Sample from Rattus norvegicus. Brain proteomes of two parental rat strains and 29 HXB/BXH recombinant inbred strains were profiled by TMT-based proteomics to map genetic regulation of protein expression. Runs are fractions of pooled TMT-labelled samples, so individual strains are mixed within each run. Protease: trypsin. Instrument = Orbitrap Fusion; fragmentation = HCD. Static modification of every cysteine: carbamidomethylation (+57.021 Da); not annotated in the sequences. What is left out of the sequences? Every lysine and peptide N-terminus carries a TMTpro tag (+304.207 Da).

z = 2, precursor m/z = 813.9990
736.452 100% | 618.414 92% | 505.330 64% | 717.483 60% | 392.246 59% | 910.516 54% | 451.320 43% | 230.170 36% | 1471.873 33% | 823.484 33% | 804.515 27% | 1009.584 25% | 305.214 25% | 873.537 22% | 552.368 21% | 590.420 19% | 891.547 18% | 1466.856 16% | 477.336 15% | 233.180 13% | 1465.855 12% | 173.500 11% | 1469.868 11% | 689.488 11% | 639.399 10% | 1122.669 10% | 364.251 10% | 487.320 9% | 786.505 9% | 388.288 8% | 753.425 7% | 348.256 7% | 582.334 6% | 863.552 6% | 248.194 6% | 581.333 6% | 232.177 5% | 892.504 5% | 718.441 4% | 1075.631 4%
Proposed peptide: SLLVSSPSTK (confidence 0.99)
Calculated mass: 1625.9849 Da | Error: -0.9 ppm | Cleavages seen: 9 of 9 | Protein: Rho GTPase activating protein 32 (Arhgap32, A0ABK0LN08) | Position in protein: 612-621 | Species: Rattus norvegicus | Order not fixed by the main ion series: none
Ion assignments: {"305.214": "tag ion", "364.251": "a1", "392.246": "b1", "451.320": "y1", "477.336": "a2", "487.320": "b2-H2O", "505.330": "b2", "552.368": "y2", "590.420": "a3", "618.414": "b3", "639.399": "y3", "689.488": "a4", "717.483": "b4", "718.441": "y4-H2O", "736.452": "y4", "786.505": "b5-H2O", "804.515": "b5", "823.484": "y5", "863.552": "a6", "873.537": "b6-H2O", "891.547": "b6", "892.504": "y6-H2O", "910.516": "y6", "1009.584": "y7", "1075.631": "b8", "1122.669": "y8"}